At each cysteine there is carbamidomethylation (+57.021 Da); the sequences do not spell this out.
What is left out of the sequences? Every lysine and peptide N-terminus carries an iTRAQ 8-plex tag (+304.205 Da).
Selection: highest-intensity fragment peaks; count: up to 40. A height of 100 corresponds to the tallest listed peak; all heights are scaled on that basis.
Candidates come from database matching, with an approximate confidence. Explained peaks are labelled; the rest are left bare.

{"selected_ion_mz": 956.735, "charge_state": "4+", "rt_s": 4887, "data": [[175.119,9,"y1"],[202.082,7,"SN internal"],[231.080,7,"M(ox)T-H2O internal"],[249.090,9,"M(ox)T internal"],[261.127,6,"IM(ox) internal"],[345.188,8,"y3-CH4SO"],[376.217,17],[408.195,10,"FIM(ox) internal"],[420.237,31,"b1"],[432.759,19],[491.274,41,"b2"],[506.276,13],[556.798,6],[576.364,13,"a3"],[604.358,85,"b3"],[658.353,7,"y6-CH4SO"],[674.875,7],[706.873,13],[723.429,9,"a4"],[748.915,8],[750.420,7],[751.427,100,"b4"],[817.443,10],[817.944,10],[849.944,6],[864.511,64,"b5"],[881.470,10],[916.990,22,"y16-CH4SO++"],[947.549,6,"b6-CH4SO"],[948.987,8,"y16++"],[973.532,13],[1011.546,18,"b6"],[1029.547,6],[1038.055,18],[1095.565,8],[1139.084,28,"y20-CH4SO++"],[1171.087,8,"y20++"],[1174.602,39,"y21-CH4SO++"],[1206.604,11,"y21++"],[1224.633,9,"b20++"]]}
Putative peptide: DAIFIM(ox)TSNVASDEIAQHALQLRQEALEM(ox)SR, probability 90%
Mods: oxidation on M6 and oxidation on M29; Calculated monoisotopic mass: 3822.9187 Da; Explained intensity: 77%; Backbone bonds with an ion: 11 of 30; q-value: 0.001

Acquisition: The material is from Rattus rattus. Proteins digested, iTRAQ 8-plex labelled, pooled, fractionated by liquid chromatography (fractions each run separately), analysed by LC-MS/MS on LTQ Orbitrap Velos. Protein digestion was performed with trypsin. Tandem mass spectra were obtained on LTQ Orbitrap Velos by means of HCD fragmentation.